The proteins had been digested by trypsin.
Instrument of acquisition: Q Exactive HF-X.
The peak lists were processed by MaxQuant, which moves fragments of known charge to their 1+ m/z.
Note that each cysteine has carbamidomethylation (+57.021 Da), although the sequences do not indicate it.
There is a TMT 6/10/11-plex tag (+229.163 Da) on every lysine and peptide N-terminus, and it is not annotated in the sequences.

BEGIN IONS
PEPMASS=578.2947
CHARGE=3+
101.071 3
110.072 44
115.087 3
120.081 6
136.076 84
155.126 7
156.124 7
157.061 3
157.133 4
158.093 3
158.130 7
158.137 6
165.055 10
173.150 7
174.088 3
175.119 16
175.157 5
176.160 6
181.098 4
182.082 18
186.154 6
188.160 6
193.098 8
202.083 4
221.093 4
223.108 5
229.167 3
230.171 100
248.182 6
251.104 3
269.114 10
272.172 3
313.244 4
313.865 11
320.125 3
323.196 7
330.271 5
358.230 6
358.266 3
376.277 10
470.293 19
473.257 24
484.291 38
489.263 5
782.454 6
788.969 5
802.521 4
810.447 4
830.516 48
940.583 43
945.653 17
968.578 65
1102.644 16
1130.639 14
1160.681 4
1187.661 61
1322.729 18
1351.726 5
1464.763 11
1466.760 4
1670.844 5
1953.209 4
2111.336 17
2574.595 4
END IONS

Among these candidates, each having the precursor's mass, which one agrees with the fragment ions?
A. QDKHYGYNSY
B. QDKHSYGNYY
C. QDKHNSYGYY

Choose A, QDKHYGYNSY.

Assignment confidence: 99%
Fragment annotation: 101.071: Q immonium, 110.072: H immonium, 136.076: Y immonium, 174.088: int(NS-CO), 182.082: y1, 193.098: int(YG-CO), 202.083: int(NS), 221.093: int(YG), 230.171: tag ion, 251.104: y2-H2O, 269.114: y2, 358.230: b1, 473.257: b2, 484.291: b4++, 802.521: a3, 830.516: b3, 1102.644: a5, 1130.639: b5, 1187.661: b6, 1464.763: b8